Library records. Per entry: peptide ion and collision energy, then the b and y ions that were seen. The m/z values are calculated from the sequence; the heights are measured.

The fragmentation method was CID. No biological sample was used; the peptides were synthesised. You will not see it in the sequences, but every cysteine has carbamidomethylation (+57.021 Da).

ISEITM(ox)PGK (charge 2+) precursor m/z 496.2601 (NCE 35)
[791.3968,999] = y7
[549.2701,763] = y5
[301.1870,537] = y3
[662.3542,473] = y6
[878.4288,408] = y8
[691.3331,311] = b6
[201.1234,258] = b2
[443.2500,247] = b4
[448.2224,193] = y4
[330.1660,172] = b3
[439.7180,107] = y8++
[331.6807,75] = y6++
[396.2020,75] = y7++
[544.2977,54] = b5
[845.4073,21] = b8

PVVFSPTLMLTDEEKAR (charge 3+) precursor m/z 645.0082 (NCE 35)
[868.9480,999] = y15++
[819.4138,569] = y14++
[627.3501,340] = b6
[745.8796,330] = y13++
[702.3636,250] = y12++
[918.4822,110] = y16++
[530.2973,100] = b5
[747.3632,90] = y6
[632.3362,80] = y5
[197.1284,70] = b2
[296.1969,70] = b3
[546.7713,70] = y9++
[848.4108,60] = y7
[443.2653,50] = b4
[374.2510,40] = y3
[844.4342,40] = b15++
[961.4949,40] = y8
[603.3134,30] = y10++
[841.4818,30] = b8
[246.1561,20] = y2
[424.7090,20] = y7++
[503.2936,20] = y4
[728.3978,20] = b7
[879.9528,20] = b16++
[972.5223,20] = b9
[1092.5354,20] = y9
[316.6718,10] = y5++
[481.2511,10] = y8++
[653.8372,10] = y11++

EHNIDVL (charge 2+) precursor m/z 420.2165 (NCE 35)
[708.3311,999] = b6
[132.1019,350] = y1
[346.1973,190] = y3
[354.6692,150] = b6++
[231.1703,90] = y2
[609.2627,70] = b5
[710.3832,30] = y6
[381.1517,20] = b3

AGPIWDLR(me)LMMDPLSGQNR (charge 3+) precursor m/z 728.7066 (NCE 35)
[707.3545,999] = b12++
[923.5098,889] = b8
[771.4108,639] = y7
[649.8411,370] = b11++
[584.3208,350] = b10++
[886.4377,350] = y8
[1017.4782,310] = y9
[386.2090,300] = y7++
[561.2739,290] = y5
[830.4189,290] = y14++
[855.9390,260] = b15++
[772.9055,250] = y13++
[474.2419,230] = y4
[812.4229,160] = b14++
[716.3634,150] = y12++
[1413.7018,130] = b12
[674.3580,100] = y6
[518.8005,90] = b9++
[525.2820,90] = b5
[980.0006,90] = y16++
[640.3090,70] = b6
[1167.6343,70] = b10
[1298.6748,70] = b11
[948.4789,60] = b17++
[1036.5939,60] = b9
[339.2027,50] = b4
[462.2585,50] = b8++
[443.7225,40] = y8++
[509.2427,40] = y9++
[631.3050,40] = y11++
[753.3930,40] = b7
[884.4496,40] = b16++
[1148.5187,40] = y10
[417.2205,30] = y3
[574.7630,30] = y10++
[755.8809,30] = b13++
[1005.5004,30] = b18++
[226.1186,20] = b3
[1028.5270,20] = y17++
[1261.6028,20] = y11
[289.1619,10] = y2

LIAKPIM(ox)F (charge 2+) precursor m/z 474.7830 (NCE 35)
[722.3906,999] = y6
[227.1754,340] = b2
[392.2435,330] = b7++
[783.4797,170] = b7
[636.4443,70] = b6
[166.0863,60] = y1
[313.1216,60] = y2
[523.3602,60] = b5
[651.3535,60] = y5
[298.2125,30] = b3
[418.2409,20] = y7++
[426.3075,20] = b4
[835.4746,20] = y7

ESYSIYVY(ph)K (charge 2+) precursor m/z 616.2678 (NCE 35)
[652.2742,999] = y4
[390.1425,270] = y2
[489.2109,250] = y3
[852.3903,190] = y6
[765.3583,150] = y5
[508.2304,80] = y7++
[1015.4536,40] = y7
[551.7465,20] = y8++
[580.2613,20] = b5

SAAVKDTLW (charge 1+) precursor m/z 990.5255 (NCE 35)
[786.4356,999] = b8
[662.3508,150] = y5
[673.3515,150] = b7
[572.3038,140] = b6
[761.4192,70] = y6
[832.4564,70] = y7
[329.1819,30] = b4
[457.2769,30] = b5

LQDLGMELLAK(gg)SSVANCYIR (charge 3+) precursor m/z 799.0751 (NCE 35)
[963.4822,999] = y16++
[1077.5377,899] = y18++
[1020.0242,470] = y17++
[1069.5095,470] = y9
[725.3399,380] = y5
[787.3655,350] = b7
[1084.5707,320] = b10
[895.4454,290] = y7
[656.3273,230] = y10++
[982.4775,230] = y8
[1013.5336,200] = b9
[357.1768,190] = b3
[691.8459,190] = y11++
[934.9715,170] = y15++
[611.2970,140] = y4
[748.3879,130] = y12++
[658.3229,110] = b6
[900.4495,110] = b8
[451.2664,100] = y3
[470.2609,100] = b4
[869.4512,100] = y14++
[242.1499,90] = b2
[750.8900,70] = b13++
[1141.5670,70] = y19++
[663.8579,50] = b11++
[707.3740,50] = b12++
[1111.0532,50] = b19++
[527.2824,40] = b5
[972.9795,40] = b17++
[288.2030,30] = y2
[535.2584,30] = y9++
[1054.5112,30] = b18++
[1311.6473,30] = y10
[1382.6844,30] = y11
[398.6922,20] = y6++
[448.2263,20] = y7++
[804.9299,20] = y13++
[892.9642,20] = b16++
[1326.7086,20] = b11
[363.1736,10] = y5++
[491.7424,10] = y8++
[835.9427,10] = b15++

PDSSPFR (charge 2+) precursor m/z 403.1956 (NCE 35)
[593.3042,999] = y5
[708.3311,360] = y6
[213.0870,290] = b2
[419.2401,260] = y3
[506.2722,140] = y4
[300.1190,80] = b3
[387.1510,50] = b4
[175.1190,30] = y1
[297.1557,20] = y5++
[354.6692,10] = y6++
[631.2722,10] = b6

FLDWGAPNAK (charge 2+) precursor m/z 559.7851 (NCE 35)
[858.4105,999] = y8
[429.2456,679] = y4
[743.3835,380] = y7
[376.1867,290] = b3
[690.3246,280] = b6
[261.1598,220] = b2
[500.2827,130] = y5
[619.2875,90] = b5
[972.4574,40] = b9
[486.2509,30] = y9++
[971.4945,30] = y9
[218.1499,10] = y2
[332.1928,10] = y3
[901.4203,10] = b8

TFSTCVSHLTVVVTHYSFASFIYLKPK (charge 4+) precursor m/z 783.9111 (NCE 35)
[962.1737,999] = y25+++
[716.3687,220] = b13++
[950.5220,170] = y16++
[933.1630,160] = y24+++
[648.4079,100] = y5
[761.4920,90] = y6
[900.9878,90] = y15++
[766.8925,80] = b14++
[899.4805,80] = y23+++
[1011.1965,70] = y26+++
[1050.5801,70] = y18++
[851.4536,60] = y14++
[1000.0562,60] = y17++
[963.8263,50] = b25+++
[1186.5726,50] = b21++
[738.4172,40] = y19+++
[813.1141,40] = y21+++
[1113.0385,40] = b20++
[713.3507,30] = b19+++
[800.9297,30] = y13++
[249.1234,20] = b2
[485.3446,20] = y4
[567.7661,20] = b10++
[600.9943,20] = y15+++
[666.8345,20] = b12++
[732.4003,20] = y12++
[742.3614,20] = b20+++
[846.1369,20] = y22+++
[960.4697,20] = b17++
[995.5924,20] = y8
[1033.4772,20] = b9
[1069.5225,20] = b19++
[1233.5933,20] = b11
[617.3002,10] = b11++
[650.8687,10] = y11++
[700.7225,10] = y18+++
[883.4333,10] = b23+++
[908.5604,10] = y7
[916.9536,10] = b16++
[1066.6295,10] = y9
[1107.1221,10] = y19++
[1219.1676,10] = y21++
[1243.1146,10] = b22++
[1300.7300,10] = y11

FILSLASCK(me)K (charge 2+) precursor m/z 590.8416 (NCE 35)
[461.2758,999] = b4
[920.5234,649] = y8
[807.4393,609] = y7
[607.3232,559] = y5
[574.3599,519] = b5
[536.2861,330] = y4
[261.1598,320] = b2
[720.4073,250] = y6
[517.3074,210] = y9++
[449.2541,170] = y3
[404.2233,140] = y7++
[732.4291,120] = b7
[645.3970,110] = b6
[374.2438,100] = b3
[517.7888,90] = b9++
[360.7073,50] = y6++
[289.2234,30] = y2
[892.4597,30] = b8
[1034.5703,30] = b9
[304.1653,20] = y5++
[1033.6074,10] = y9

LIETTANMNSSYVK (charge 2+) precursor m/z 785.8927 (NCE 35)
[942.4349,999] = y8
[1013.4720,935] = y9
[697.3515,829] = y6
[629.3505,723] = b6
[1215.5674,489] = y11
[1114.5198,446] = y10
[672.8087,425] = y12++
[1344.6100,425] = y12
[583.3086,404] = y5
[828.3920,340] = y7
[409.2445,298] = y3
[743.3934,276] = b7
[874.4339,255] = b8
[558.3134,234] = b5
[1424.6726,234] = b13
[356.2180,213] = b3
[496.2766,213] = y4
[729.3506,213] = y13++
[457.2657,170] = b4
[246.1812,128] = y2
[608.2874,128] = y11++
[988.4768,128] = b9
[1325.6042,128] = b12
[1075.5088,106] = b10
[1162.5409,106] = b11
[557.7635,64] = y10++
[227.1754,42] = b2
[414.6996,42] = y7++
[471.7211,42] = y8++
[507.2397,21] = y9++